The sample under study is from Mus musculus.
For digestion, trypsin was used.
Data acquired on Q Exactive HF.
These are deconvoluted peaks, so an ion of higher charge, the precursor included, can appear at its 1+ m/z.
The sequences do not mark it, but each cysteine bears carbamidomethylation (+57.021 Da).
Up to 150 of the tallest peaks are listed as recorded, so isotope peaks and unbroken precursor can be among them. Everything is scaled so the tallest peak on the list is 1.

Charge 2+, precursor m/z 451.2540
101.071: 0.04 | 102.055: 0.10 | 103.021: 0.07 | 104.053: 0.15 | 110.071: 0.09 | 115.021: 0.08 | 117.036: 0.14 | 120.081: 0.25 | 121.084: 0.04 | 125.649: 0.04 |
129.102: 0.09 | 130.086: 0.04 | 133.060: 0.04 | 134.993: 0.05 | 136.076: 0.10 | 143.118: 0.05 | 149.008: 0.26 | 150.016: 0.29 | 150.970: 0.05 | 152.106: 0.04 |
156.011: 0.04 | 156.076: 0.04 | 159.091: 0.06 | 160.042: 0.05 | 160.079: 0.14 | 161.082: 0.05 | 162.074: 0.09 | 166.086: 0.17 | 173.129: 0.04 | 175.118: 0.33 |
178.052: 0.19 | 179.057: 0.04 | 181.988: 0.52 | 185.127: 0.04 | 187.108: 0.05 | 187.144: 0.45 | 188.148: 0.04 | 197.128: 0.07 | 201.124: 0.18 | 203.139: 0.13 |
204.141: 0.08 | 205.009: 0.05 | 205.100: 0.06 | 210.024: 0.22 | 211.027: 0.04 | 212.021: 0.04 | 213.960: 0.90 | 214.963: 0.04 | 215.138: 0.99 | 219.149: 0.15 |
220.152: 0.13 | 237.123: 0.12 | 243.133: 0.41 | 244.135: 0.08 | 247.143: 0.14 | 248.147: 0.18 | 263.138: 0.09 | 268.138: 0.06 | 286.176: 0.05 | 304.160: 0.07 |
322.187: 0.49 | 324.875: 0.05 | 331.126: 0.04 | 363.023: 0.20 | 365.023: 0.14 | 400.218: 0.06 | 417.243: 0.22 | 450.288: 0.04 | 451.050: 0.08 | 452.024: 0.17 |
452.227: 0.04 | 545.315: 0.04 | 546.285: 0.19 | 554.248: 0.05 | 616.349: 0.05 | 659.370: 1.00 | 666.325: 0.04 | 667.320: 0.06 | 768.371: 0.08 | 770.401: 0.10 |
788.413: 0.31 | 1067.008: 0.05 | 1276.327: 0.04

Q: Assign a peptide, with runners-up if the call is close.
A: LELEIER (99%)

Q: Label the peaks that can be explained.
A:
mz,ion
175.118,y1
304.160,y2
417.243,y3
546.285,y4
659.370,y5
788.413,y6
243.133,b2
400.218,y3-NH3
770.401,y6-H2O
215.138,a2
102.055,Imm-E
244.135,b2 isotope

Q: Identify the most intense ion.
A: The ion at m/z 659.370 is y5, corresponding to the last 5 residues (LEIER), charge 1+.

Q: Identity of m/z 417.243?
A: mz=417.243; ion=y3; description=the last 3 residues (IER), charge 1+